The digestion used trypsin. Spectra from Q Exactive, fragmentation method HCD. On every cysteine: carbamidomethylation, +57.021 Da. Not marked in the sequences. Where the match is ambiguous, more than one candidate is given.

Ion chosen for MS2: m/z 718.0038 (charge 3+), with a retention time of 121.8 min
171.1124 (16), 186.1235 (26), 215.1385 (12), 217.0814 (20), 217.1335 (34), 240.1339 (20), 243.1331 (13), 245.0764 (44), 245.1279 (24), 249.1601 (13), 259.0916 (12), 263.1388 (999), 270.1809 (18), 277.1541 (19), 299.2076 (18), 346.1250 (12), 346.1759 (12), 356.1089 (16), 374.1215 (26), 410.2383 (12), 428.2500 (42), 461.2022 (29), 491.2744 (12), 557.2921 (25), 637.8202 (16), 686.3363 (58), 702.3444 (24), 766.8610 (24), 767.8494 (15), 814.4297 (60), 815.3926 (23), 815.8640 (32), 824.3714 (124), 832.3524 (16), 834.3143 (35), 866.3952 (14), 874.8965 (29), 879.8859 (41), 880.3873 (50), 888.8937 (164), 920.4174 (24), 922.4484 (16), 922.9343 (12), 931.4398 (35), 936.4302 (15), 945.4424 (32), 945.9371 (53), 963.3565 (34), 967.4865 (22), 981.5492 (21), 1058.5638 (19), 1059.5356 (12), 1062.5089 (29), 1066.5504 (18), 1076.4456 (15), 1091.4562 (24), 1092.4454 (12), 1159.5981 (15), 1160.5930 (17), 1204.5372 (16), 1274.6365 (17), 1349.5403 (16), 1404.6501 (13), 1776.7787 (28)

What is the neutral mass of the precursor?
That works out to 2150.990 Da: (m/z − 1.00728) × 3.

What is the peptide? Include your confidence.
LGKEEEKPFTDEEDEIPF (99%)

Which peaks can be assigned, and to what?
263.14 (y2), 888.89 (b15++), 824.37 (b14++), 814.43 (b7), 686.34 (b6), 945.94 (b16++ isotope), 880.39 (b15-NH3++), 245.08 (internal DE), 428.25 (b4), 879.89 (b15-H2O++), 945.44 (b16++), 815.86 (b14-NH3++), 461.20 (internal PFTD), 1776.78 (b15), 374.12 (internal DEE), 186.12 (internal GK), 557.29 (b5), 702.34 (b12++), 766.86 (b13++), 245.13 (y2-H2O), 217.08 (internal TD), 299.21 (b3), 1160.59 (b10 isotope), 1274.64 (b11), 356.11 (internal DEE-H2O), 637.82 (b11++), 171.11 (b2), 1159.60 (b10), 1076.45 (y9-H2O), 936.43 (b16-H2O++), 243.13 (internal EI), 346.13 (internal TDE), 410.24 (b4-H2O), 259.09 (internal EE), 346.18 (internal PFT), 215.14 (internal EI-CO)

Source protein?
Single-stranded DNA-binding protein (ssb, O66475), residues 130 to 147.